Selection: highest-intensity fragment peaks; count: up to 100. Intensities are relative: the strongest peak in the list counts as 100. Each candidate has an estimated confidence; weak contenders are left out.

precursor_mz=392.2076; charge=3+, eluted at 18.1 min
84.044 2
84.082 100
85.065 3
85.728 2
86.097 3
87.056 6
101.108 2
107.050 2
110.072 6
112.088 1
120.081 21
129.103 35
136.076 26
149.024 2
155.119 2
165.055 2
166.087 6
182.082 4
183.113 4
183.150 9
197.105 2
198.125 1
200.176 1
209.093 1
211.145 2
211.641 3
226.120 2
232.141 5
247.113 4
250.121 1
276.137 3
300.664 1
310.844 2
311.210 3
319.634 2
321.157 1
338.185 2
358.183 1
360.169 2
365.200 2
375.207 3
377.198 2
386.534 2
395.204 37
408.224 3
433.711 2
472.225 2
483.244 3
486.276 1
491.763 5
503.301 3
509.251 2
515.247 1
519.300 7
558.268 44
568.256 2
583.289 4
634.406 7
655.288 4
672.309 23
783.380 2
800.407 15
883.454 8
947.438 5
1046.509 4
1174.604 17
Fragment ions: y_1 = 182.082, y_2 = 338.185, y_3 = 395.204, y_4 = 558.268, y_5 = 672.309, y_6 = 800.407, y_7 = 947.438, y_8 = 1046.509, b_3 = 375.207, b_4 = 503.301, y_2-NH3 = 321.157, y_5-NH3 = 655.288, y_6-NH3 = 783.380, y_8-NH3^2+ = 515.247, b_2-NH3 = 211.145, b_3-CH4SO = 311.210, b_3-NH3 = 358.183, b_4-NH3 = 486.276, b_5-NH3^2+ = 300.664, a_1 = 101.108, a_2 = 200.176, prec-NH3^3+ = 386.534, prec = 1174.604, immonium K-NH3 = 84.082, immonium N = 87.056, immonium R-NH3 = 112.088, immonium Y = 136.076
Assignment: KVM(ox)KNYGRY (prob. 0.99)
Modified residues: oxidation on M3
Molecular formula: C52H83N15O14S
Calculated monoisotopic mass: 1173.5965 Da
Matched intensity: 64%
Protein match: Gamma-glutamyl hydrolase (GGH, Q92820)
Organism: Homo sapiens
Observed mass: 1173.601 Da
Residues the ladder does not order: none

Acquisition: Organism of origin: Homo sapiens. Conditions of this sample: extract: MHC class I immunoprecipitated peptides. No protease step here; the peptides were measured undigested. MS used: orbitrap.